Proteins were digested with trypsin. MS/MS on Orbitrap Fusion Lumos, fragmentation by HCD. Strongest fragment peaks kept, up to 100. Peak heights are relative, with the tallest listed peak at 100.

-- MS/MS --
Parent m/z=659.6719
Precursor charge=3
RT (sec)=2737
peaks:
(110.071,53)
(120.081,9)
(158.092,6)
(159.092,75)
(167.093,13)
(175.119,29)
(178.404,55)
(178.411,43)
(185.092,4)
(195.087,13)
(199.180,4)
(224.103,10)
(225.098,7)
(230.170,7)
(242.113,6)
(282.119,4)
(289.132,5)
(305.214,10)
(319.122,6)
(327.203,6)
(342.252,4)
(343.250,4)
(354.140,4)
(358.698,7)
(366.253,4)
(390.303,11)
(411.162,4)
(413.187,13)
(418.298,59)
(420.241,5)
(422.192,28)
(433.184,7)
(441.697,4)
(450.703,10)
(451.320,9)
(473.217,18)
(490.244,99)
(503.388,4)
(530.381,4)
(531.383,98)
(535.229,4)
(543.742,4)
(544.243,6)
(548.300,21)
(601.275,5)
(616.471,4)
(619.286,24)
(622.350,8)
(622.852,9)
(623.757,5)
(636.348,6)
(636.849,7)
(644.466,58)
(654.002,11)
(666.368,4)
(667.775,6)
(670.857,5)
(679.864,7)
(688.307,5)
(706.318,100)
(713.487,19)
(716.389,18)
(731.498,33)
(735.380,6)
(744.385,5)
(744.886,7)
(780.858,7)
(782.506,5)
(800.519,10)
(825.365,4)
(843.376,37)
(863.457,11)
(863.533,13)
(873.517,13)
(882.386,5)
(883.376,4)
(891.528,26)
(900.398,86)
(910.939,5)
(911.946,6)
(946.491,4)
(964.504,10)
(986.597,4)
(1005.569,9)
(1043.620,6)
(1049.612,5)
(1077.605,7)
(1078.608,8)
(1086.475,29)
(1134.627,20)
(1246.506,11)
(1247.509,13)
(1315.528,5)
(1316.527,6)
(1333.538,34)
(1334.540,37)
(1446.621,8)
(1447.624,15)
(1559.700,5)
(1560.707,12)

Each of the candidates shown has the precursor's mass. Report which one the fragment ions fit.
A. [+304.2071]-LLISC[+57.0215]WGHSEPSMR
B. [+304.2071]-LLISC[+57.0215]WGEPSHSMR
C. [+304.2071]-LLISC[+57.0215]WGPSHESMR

Selected: A, [+304.2071]-LLISC[+57.0215]WGHSEPSMR. Series b and y, matched ions: 25 for A, 19 for B and 19 for C.

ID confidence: 0.99
Annotation: imm H 110.071 | y1-17 158.092 | imm W 159.092 | int. GH-28 167.093 | y1 175.119 | int. PS 185.092 | int. GH 195.087 | int. HS 225.098 | int. GHS 282.119 | y2-17 289.132 | intact tag 305.214 | int. HSE 354.140 | a1 390.303 | int. GHSE 411.162 | y7-18^2 413.187 | b1 418.298 | y7^2 422.192 | y8-18^2 441.697 | y8^2 450.703 | y4-17 473.217 | y4 490.244 | a2 503.388 | b2 531.383 | y9-17^2 535.229 | y9^2 543.742 | y5-18 601.275 | a3 616.471 | y5 619.286 | y10^2 623.757 | b8^2 636.348 | b8^2+i 636.849 | b3 644.466 | precursor-17^3 654.002 | b9-18^2 670.857 | b9^2 679.864 | y6-18 688.307 | y6 706.318 | b4-18 713.487 | b4 731.498 | b10-18^2 735.380 | b10^2 744.385 | b10^2+i 744.886 | y7-18 825.365 | y7 843.376 | a5 863.533 | b5-18 873.517 | y8-18 882.386 | y8-17 883.376 | b5 891.528 | y8 900.398 | a6 1049.612 | b6 1077.605 | b6+i 1078.608 | y9 1086.475 | b7 1134.627 | y10 1246.506 | y10+i 1247.509 | y11-18 1315.528 | y11-18+i 1316.527 | y11 1333.538 | y11+i 1334.540 | y12 1446.621 | y13 1559.700